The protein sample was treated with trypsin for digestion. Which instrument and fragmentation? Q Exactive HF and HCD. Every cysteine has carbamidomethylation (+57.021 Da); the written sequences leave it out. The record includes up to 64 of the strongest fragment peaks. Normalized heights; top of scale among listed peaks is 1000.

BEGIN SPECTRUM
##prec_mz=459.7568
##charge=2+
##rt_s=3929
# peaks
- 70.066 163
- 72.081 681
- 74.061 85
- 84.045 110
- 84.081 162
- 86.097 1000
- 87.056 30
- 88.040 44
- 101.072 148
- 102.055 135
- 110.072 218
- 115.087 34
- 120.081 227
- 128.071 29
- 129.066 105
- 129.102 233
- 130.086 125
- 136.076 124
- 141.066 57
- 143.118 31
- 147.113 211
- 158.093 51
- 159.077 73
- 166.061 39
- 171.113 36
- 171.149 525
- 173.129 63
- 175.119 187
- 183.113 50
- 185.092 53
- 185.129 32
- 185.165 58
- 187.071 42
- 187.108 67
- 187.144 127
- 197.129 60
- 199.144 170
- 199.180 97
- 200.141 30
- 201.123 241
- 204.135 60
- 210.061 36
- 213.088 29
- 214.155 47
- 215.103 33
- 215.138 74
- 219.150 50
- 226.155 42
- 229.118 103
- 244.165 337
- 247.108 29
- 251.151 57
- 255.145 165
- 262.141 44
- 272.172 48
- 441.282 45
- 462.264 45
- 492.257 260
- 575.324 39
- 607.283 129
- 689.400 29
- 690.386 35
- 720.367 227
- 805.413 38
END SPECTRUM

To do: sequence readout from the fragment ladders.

Precursor: m/z 459.7568; charge: 2+; neutral mass: 917.499 Da.

y fragments, read from the C-terminus, starting with one water and one proton (19.018):
y1 175.119: +156.101 = R
y2 272.172: +97.053 = P
y4 492.257: +220.085 = a gap that could be G + Y
y5 607.283: +115.026 = D
y6 720.367: +113.084 = L/I
The whole peptide (MH+) lies 198.14 above the last y ion, matching maybe V + V

Combined: [gap 198.14]LD[gap 220.085]PR. These steps give only the mass of each gap. Mass does not tell L from I, so L stands for either.

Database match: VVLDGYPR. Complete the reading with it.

- VV: calculated 198.137, observed 198.14
- GY: calculated 220.085, observed 220.085
Peptide mass: 917.497 Da (calculated).

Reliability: 98%
Peak identities: imm(P) 70.066, imm(V) 72.081, imm(L/I) 86.097, imm(D) 88.040, imm(Y) 136.076, y1-NH3+ 158.093, a2+ 171.149, y1+ 175.119, b2+ 199.144, internal LD-CO 201.123, internal LD 229.118, y2-NH3+ 255.145, y2+ 272.172, y4+ 492.257, y5+ 607.283, y6+ 720.367